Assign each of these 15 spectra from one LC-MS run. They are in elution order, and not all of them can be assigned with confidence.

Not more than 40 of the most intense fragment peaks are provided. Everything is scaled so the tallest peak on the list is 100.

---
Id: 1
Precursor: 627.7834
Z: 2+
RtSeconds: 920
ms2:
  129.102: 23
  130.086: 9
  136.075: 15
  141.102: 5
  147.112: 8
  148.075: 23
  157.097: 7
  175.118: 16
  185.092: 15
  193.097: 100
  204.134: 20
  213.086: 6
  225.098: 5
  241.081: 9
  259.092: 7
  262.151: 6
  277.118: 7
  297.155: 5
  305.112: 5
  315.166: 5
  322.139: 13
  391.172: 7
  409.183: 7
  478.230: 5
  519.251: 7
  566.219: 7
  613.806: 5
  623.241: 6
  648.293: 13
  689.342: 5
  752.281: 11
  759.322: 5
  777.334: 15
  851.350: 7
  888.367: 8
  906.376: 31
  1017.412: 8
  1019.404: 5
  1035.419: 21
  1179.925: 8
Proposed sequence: [Delta:H(2)C(2)]-ADSHEGEVAEGK
How sure: 0.80
Peak assignments:
129.102 → y(1)-H2O
204.134 → y(2)
185.092 → a(2)
752.281 → b(7)
130.086 → y(1)-NH3
147.112 → y(1)
566.219 → b(5)
851.350 → b(8)
213.086 → b(2)
623.241 → b(6)
315.166 → y(3)-H2O
478.230 → y(9)++
689.342 → y(7)

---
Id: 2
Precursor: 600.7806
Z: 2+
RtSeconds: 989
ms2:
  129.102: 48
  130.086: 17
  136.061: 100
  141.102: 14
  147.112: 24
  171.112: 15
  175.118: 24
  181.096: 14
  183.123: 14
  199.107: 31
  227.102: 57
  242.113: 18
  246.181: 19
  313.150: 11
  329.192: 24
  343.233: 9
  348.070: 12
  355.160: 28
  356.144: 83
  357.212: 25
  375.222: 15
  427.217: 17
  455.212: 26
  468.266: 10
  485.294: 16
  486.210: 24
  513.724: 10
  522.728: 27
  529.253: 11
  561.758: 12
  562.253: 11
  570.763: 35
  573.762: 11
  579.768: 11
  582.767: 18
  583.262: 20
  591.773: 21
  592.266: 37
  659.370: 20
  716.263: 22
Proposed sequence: [Delta:H(2)C(2)]-RGMDDDRGPR
How sure: 0.45
Peak assignments:
592.266 → p-NH3++
329.192 → y(3)
175.118 → y(1)
486.210 → b(4)
716.263 → b(6)
591.773 → p-H2O++
485.294 → y(4)
183.123 → b(1)
513.724 → b(9)++
468.266 → y(4)-NH3

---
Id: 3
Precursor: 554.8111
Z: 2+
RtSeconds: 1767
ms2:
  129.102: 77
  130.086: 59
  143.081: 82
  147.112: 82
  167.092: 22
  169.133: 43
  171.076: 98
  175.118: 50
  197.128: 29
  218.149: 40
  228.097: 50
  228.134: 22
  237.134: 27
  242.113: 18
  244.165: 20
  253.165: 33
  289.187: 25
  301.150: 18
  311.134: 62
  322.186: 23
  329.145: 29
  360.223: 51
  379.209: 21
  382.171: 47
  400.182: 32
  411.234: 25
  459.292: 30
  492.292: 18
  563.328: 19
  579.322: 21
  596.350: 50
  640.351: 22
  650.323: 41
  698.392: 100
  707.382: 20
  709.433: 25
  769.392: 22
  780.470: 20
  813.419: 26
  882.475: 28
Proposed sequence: [Delta:H(2)C(2)]-SGGTALHVAAAK
How sure: 0.90
Mods: an acetaldehyde adduct on the N-terminus | Precursor mass error: +3.6 ppm | Cleavages seen: 10 of 11 | Taxon: Homo sapiens | Residues the ladder does not order: S1-G2
Peak assignments:
171.076 → b(2)
147.112 → y(1)
143.081 → a(2)
129.102 → y(1)-H2O
311.134 → b(4)-H2O
130.086 → y(1)-NH3
360.223 → y(4)
228.097 → b(3)
596.350 → y(6)
382.171 → b(5)-H2O
650.323 → b(7)
218.149 → y(2)
400.182 → b(5)
459.292 → y(5)
329.145 → b(4)
237.134 → internal HV
289.187 → y(3)
709.433 → y(7)
322.186 → internal ALH
379.209 → internal HVAA
579.322 → y(6)-NH3
780.470 → y(8)
301.150 → a(4)

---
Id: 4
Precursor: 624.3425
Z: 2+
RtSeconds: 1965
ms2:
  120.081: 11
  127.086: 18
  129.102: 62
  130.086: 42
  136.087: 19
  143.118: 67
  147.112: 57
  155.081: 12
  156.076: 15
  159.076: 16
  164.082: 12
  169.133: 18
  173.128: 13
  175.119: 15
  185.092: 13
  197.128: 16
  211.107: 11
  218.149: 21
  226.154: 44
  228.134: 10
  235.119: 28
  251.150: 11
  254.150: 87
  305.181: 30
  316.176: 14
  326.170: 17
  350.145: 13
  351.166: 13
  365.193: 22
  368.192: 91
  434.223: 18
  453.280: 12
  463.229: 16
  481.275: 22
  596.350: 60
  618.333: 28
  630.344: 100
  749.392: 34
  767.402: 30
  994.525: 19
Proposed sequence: [Delta:H(2)C(2)]-VQNIHPVESAK
How sure: 0.90
Mods: an acetaldehyde adduct on the N-terminus | Precursor mass error: +2.8 ppm | Cleavages seen: 8 of 10 | Taxon: Homo sapiens | Residues the ladder does not order: V1-Q2, P6-V7
Peak assignments:
630.344 → y(6)
368.192 → b(3)
254.150 → b(2)
129.102 → y(1)-H2O
147.112 → y(1)
226.154 → a(2)
130.086 → y(1)-NH3
749.392 → y(7)-H2O
305.181 → y(3)
767.402 → y(7)
235.119 → internal HP
618.333 → b(5)
481.275 → b(4)
365.193 → internal NIH
218.149 → y(2)
994.525 → y(9)
434.223 → y(4)
169.133 → internal PV-CO
326.170 → internal PVE
159.076 → internal SA
197.128 → internal PV
463.229 → internal HPVE
351.166 → b(3)-NH3
453.280 → a(4)
251.150 → internal IH
228.134 → internal NI

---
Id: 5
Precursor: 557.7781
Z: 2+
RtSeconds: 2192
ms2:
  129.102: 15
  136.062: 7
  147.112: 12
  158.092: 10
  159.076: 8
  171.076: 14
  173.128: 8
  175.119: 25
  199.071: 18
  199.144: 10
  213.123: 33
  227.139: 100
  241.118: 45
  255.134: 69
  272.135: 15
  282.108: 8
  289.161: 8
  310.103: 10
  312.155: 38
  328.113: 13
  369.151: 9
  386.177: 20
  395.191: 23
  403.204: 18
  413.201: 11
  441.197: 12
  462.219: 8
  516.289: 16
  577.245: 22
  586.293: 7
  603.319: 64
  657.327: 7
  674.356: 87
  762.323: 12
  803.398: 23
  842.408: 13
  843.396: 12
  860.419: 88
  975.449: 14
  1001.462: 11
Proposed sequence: [Delta:H(2)C(2)]-LDGEASINNR
How sure: 0.90
Mods: an acetaldehyde adduct on the N-terminus | Precursor mass error: +0.2 ppm | Cleavages seen: 9 of 9 | Taxon: Homo sapiens | Residues the ladder does not order: none
Peak assignments:
227.139 → a(2)
860.419 → y(8)
674.356 → y(6)
255.134 → b(2)
603.319 → y(5)
312.155 → b(3)
175.119 → y(1)
803.398 → y(7)
386.177 → y(3)-NH3
403.204 → y(3)
516.289 → y(4)
272.135 → y(2)-NH3
975.449 → y(9)
842.408 → y(8)-H2O
843.396 → y(8)-NH3
441.197 → b(4)
413.201 → a(4)
158.092 → y(1)-NH3
159.076 → internal AS
289.161 → y(2)
657.327 → y(6)-NH3
586.293 → y(5)-NH3

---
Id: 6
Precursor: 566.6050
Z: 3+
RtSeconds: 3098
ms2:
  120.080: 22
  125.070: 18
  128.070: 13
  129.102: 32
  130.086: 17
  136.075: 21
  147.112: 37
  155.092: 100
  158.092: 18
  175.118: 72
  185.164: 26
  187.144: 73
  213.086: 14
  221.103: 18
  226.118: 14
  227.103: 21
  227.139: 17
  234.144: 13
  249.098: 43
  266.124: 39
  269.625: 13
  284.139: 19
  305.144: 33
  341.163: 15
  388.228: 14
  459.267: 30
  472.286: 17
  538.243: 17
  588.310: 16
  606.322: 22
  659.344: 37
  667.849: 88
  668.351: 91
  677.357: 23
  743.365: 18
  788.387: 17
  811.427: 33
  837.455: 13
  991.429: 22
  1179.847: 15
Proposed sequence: [Delta:H(2)C(2)]-TC[Carbamidomethyl]LHAAAAGGNVEC[Carbamidomethyl]IK
How sure: 0.25
Competing matches: DPPMDDQPGEKELVK (0.20)
The fragments do not clearly separate these candidates.
Peak assignments, assuming the first:
147.112 → y(1)
305.144 → b(5)++
129.102 → y(1)-H2O
130.086 → y(1)-NH3
538.243 → b(4)
128.070 → b(1)
269.625 → b(4)++

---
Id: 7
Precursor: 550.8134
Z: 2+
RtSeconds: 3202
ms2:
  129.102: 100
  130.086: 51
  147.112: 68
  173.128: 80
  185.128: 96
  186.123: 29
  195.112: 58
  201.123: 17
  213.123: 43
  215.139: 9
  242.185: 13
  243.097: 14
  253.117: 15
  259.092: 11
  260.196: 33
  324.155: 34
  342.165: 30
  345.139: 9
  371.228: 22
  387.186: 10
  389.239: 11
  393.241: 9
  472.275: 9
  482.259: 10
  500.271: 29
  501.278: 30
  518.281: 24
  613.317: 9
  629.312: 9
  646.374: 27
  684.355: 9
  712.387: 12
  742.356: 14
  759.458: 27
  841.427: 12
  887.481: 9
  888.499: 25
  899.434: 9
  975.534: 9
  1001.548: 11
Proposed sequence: [Delta:H(2)C(2)]-VSELKEELK
How sure: 0.80
Peak assignments:
129.102 → y(1)-H2O
185.128 → a(2)
147.112 → y(1)
195.112 → b(2)-H2O
130.086 → y(1)-NH3
213.123 → b(2)
324.155 → b(3)-H2O
260.196 → y(2)
342.165 → b(3)
500.271 → y(4)-H2O
646.374 → y(5)
759.458 → y(6)
888.499 → y(7)
518.281 → y(4)
371.228 → y(3)-H2O
242.185 → y(2)-H2O
841.427 → b(7)
712.387 → b(6)
389.239 → y(3)
259.092 → internal EE
387.186 → internal KEE
975.534 → y(8)

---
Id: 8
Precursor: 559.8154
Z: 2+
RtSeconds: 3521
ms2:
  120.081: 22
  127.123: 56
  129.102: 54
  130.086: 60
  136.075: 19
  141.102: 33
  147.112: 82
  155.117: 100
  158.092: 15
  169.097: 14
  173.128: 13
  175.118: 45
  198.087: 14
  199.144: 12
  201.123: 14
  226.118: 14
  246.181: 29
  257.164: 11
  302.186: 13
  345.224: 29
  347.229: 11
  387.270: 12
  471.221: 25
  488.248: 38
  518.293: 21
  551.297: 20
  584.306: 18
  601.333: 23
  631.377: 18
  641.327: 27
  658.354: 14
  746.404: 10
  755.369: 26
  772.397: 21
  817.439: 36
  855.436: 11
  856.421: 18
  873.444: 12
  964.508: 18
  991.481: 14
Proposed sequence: [Delta:H(2)C(2)]-KFADIGNTVK
How sure: 0.90
Mods: an acetaldehyde adduct on the N-terminus | Precursor mass error: +2.8 ppm | Cleavages seen: 9 of 9 | Taxon: Homo sapiens | Residues the ladder does not order: none
Peak assignments:
155.117 → b(1)
147.112 → y(1)
130.086 → y(1)-NH3
127.123 → a(1)
129.102 → y(1)-H2O
488.248 → b(4)
817.439 → y(8)
345.224 → a(3)
246.181 → y(2)
641.327 → b(6)-NH3
755.369 → b(7)-NH3
471.221 → b(4)-NH3
601.333 → b(5)
120.081 → imm. F
518.293 → y(5)
772.397 → b(7)
551.297 → p-NH3++
631.377 → y(6)
964.508 → y(9)
856.421 → b(8)-NH3
584.306 → b(5)-NH3
201.123 → internal TV
658.354 → b(6)
302.186 → b(2)
173.128 → internal TV-CO
873.444 → b(8)
855.436 → b(8)-H2O
347.229 → y(3)
746.404 → y(7)

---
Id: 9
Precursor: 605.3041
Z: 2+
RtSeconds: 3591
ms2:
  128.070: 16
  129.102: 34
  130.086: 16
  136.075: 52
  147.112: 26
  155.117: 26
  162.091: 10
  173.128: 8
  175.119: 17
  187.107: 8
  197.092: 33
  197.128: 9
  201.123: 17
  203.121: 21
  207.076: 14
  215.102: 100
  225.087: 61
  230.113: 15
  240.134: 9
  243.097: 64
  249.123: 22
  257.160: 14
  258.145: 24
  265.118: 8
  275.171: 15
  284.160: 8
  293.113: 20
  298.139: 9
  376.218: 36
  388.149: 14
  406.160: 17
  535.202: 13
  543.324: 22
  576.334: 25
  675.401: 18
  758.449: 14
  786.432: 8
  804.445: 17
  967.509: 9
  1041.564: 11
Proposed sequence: [Delta:H(2)C(2)]-ESYEVSLTQK
How sure: 0.90
Mods: an acetaldehyde adduct on the N-terminus | Precursor mass error: +1.0 ppm | Cleavages seen: 7 of 9 | Taxon: Homo sapiens | Residues the ladder does not order: E1-S2, S6-L7
Peak assignments:
215.102 → a(2)
243.097 → b(2)
225.087 → b(2)-H2O
136.075 → imm. Y
376.218 → y(3)
129.102 → y(1)-H2O
147.112 → y(1)
576.334 → y(5)
258.145 → y(2)-NH3
293.113 → internal YE
675.401 → y(6)
406.160 → b(3)
804.445 → y(7)
201.123 → internal SL
130.086 → y(1)-NH3
128.070 → a(1)
230.113 → internal TQ
275.171 → y(2)
257.160 → y(2)-H2O
388.149 → b(3)-H2O
535.202 → b(4)
967.509 → y(8)
173.128 → internal SL-CO
187.107 → internal VS
786.432 → y(7)-H2O
265.118 → internal YE-CO

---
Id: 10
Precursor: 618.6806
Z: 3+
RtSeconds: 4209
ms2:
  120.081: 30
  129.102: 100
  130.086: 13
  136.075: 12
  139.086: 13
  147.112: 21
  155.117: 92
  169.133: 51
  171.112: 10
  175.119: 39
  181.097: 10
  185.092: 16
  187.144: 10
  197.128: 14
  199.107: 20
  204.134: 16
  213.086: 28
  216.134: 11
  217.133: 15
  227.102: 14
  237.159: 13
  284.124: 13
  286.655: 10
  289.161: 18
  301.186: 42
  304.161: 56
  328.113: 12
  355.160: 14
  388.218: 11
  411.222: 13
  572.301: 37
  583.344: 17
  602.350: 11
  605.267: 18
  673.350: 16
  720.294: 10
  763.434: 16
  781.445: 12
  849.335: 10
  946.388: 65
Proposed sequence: [Delta:H(2)C(2)]-VKLESPTVSTLTPSSPGK
How sure: 0.40
Peak assignments:
129.102 → y(1)-H2O
301.186 → y(3)
572.301 → y(6)
147.112 → y(1)
583.344 → b(5)
673.350 → y(7)
763.434 → b(7)-H2O
204.134 → y(2)
130.086 → y(1)-NH3
237.159 → b(2)-NH3
781.445 → b(7)
388.218 → y(4)
286.655 → y(6)++

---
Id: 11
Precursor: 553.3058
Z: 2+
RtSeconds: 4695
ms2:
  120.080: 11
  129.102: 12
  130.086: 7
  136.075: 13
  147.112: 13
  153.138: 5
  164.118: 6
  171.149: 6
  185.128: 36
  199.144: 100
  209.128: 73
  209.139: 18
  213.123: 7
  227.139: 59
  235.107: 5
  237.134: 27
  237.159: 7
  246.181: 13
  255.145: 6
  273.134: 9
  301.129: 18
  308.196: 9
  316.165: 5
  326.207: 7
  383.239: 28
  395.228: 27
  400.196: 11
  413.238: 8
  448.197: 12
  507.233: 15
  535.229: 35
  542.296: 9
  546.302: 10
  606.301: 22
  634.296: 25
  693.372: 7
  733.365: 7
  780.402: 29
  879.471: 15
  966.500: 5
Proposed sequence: [Delta:H(2)C(2)]-ISVSFYHVK
How sure: 0.90
Mods: an acetaldehyde adduct on the N-terminus | Precursor mass error: +0.2 ppm | Cleavages seen: 8 of 8 | Taxon: Homo sapiens | Residues the ladder does not order: none
Peak assignments:
199.144 → a(2)
209.128 → b(2)-H2O
227.139 → b(2)
535.229 → internal SFYH
780.402 → y(6)
383.239 → y(3)
237.134 → internal HV
395.228 → b(4)-H2O
301.129 → internal YH
209.139 → internal HV-CO
879.471 → y(7)
147.112 → y(1)
136.075 → imm. Y
246.181 → y(2)
448.197 → internal FYH
129.102 → y(1)-H2O
400.196 → internal YHV
120.080 → imm. F
546.302 → y(4)
542.296 → b(5)-H2O
308.196 → b(3)-H2O
273.134 → internal YH-CO
413.238 → b(4)
693.372 → y(5)
326.207 → b(3)
130.086 → y(1)-NH3
235.107 → internal SF
966.500 → y(8)

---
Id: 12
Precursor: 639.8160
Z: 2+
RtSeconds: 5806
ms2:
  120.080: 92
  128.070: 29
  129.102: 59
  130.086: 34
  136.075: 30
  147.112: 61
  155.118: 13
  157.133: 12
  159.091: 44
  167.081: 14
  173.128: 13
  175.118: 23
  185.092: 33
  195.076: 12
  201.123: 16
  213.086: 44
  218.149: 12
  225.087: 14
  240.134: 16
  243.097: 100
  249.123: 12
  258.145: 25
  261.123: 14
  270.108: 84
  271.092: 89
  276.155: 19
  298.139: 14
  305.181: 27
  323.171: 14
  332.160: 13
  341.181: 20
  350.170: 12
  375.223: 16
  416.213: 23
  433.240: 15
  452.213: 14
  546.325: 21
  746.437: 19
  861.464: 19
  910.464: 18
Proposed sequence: [Delta:H(2)C(2)]-EDFDSLLQSAK
How sure: 0.85
Mods: an acetaldehyde adduct on the N-terminus | Precursor mass error: +2.7 ppm | Cleavages seen: 8 of 10 | Taxon: Homo sapiens | Residues the ladder does not order: E1-D2, S5-L6
Peak assignments:
243.097 → a(2)
120.080 → imm. F
271.092 → b(2)
147.112 → y(1)
129.102 → y(1)-H2O
130.086 → y(1)-NH3
128.070 → a(1)
305.181 → y(3)
416.213 → y(4)-NH3
546.325 → y(5)
861.464 → y(8)
746.437 → y(7)
201.123 → y(2)-NH3
433.240 → y(4)
218.149 → y(2)

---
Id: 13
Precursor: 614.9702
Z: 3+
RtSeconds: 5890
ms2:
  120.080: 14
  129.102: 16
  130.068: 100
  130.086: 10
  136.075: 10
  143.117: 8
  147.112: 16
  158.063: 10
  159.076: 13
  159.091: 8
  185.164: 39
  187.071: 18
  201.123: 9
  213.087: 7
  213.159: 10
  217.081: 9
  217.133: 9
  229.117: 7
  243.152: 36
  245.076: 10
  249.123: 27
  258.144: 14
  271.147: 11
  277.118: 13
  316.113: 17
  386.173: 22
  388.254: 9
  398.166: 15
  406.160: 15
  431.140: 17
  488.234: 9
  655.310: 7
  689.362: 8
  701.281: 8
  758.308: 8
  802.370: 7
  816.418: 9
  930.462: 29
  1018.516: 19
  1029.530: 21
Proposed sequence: [Delta:H(2)C(2)]-MLDAEDIVNTARPDEK
How sure: 0.90
Mods: an acetaldehyde adduct on the N-terminus | Precursor mass error: +3.2 ppm | Cleavages seen: 9 of 15 | Taxon: Homo sapiens | Residues the ladder does not order: A4-D6, T10-R12, P13-E15
Peak assignments:
130.068 → a(1)
185.164 → internal IV-CO
243.152 → a(2)
930.462 → y(8)
386.173 → b(3)
1029.530 → y(9)
187.071 → internal DA
316.113 → internal DAE
431.140 → internal DAED
129.102 → y(1)-H2O
147.112 → y(1)
258.144 → y(2)-H2O
159.076 → internal DA-CO
271.147 → b(2)
158.063 → b(1)
213.159 → internal IV
130.086 → y(1)-NH3
245.076 → internal ED
816.418 → y(7)
488.234 → y(4)
217.081 → internal ED-CO
201.123 → internal LD-CO
701.281 → b(6)
213.087 → internal PD
229.117 → internal LD

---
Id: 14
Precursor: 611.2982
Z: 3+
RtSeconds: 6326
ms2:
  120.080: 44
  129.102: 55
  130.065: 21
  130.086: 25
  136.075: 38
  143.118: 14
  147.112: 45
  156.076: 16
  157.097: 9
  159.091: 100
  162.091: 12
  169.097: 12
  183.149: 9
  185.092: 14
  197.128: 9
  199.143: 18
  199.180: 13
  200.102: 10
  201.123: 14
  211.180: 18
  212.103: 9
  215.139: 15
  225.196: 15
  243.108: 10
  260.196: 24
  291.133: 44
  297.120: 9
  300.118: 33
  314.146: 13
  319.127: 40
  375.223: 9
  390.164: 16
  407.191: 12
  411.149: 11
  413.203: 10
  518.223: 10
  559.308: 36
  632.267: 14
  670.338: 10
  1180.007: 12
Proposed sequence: [Delta:H(2)C(2)]-EYAQNIWNVEPSDLK
How sure: 0.90
Mods: an acetaldehyde adduct on the N-terminus | Precursor mass error: -3.3 ppm | Cleavages seen: 8 of 14 | Taxon: Homo sapiens | Residues the ladder does not order: E1-Y2, I6-E10, P11-S12
Peak assignments:
159.091 → imm. W
129.102 → y(1)-H2O
147.112 → y(1)
291.133 → a(2)
319.127 → b(2)
136.075 → imm. Y
559.308 → y(5)
300.118 → internal PSD
130.086 → y(1)-NH3
260.196 → y(2)
390.164 → b(3)
632.267 → b(5)
185.092 → internal PS
314.146 → internal AQN
243.108 → internal QN
518.223 → b(4)
670.338 → y(6)-H2O
413.203 → internal VEPS
200.102 → internal AQ
375.223 → y(3)
157.097 → internal PS-CO

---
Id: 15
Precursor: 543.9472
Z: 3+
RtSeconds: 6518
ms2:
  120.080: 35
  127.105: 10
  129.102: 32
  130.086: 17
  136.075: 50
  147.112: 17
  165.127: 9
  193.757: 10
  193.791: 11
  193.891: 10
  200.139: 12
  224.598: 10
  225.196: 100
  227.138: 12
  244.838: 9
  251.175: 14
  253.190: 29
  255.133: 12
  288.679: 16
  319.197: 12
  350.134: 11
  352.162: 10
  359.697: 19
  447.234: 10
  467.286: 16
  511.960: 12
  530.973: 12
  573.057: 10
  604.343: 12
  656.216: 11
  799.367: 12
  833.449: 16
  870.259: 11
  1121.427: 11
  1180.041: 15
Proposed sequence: [Delta:H(2)C(2)]-LIVDHNIADYMTAK
How sure: 0.90
Mods: an acetaldehyde adduct on the N-terminus | Precursor mass error: -2.1 ppm | Cleavages seen: 7 of 13 | Taxon: Homo sapiens | Residues the ladder does not order: L1-I2, V3-D4, A8-M11, T12-A13
Peak assignments:
225.196 → a(2)
136.075 → imm. Y
129.102 → y(1)-H2O
253.190 → b(2)
359.697 → b(6)++
147.112 → y(1)
130.086 → y(1)-NH3
467.286 → b(4)
200.139 → y(2)-H2O
319.197 → y(3)
799.367 → y(7)
604.343 → b(5)
350.134 → internal ADY
352.162 → internal VDH

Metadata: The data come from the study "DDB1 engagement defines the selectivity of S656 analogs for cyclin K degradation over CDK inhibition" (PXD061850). Species sampled: Homo sapiens. Recorded for this sample: strain: OCI-AML5; material: cells. Enzyme: trypsin. How were the spectra acquired? On Q Exactive HF, using HCD.